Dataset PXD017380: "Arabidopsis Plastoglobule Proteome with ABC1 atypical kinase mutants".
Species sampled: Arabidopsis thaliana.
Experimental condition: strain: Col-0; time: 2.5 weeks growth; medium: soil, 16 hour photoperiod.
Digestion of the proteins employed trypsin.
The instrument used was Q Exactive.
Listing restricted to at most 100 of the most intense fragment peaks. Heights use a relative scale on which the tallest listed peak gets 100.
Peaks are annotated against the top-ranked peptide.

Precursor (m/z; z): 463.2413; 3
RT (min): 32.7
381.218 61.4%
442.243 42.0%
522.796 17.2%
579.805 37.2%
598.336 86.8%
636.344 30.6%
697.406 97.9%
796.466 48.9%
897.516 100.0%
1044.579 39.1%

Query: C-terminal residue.
Lysine [K].

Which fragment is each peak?
442.243: y4+ | 598.336: y6+ +GV | 697.406: y7+ +V | 796.466: y8+ +V | 897.516: y9+ +T | 1044.579: y10+ +F | 522.796: y10++ | 381.218: y11+++ +P

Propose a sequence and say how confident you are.
DMPFTVVGVHSAK (prob. 99%)